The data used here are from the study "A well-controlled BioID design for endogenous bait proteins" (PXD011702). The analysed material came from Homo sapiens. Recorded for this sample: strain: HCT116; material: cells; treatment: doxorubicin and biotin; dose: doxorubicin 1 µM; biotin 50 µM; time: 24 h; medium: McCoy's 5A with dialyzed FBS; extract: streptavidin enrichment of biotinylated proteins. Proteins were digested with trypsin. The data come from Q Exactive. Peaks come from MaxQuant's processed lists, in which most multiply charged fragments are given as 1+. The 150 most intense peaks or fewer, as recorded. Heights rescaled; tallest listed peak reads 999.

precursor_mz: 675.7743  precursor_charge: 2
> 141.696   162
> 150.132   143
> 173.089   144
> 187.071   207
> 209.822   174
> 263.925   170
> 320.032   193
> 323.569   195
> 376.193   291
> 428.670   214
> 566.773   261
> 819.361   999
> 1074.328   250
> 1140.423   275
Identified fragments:
376.19  y(4)+
819.36  y(8)+
187.07  b(2)+
Sequences that fit: {"GEEDTGQEEGGSR": 0.90}
Precursor error: +0.7 ppm
Share of listed intensity explained: 41%
Source protein: E3 ubiquitin-protein ligase HUWE1 (HUWE1, Q7Z6Z7)
Protein positions: 1300-1312
Species: Homo sapiens
Precursor neutral mass: 1349.534 Da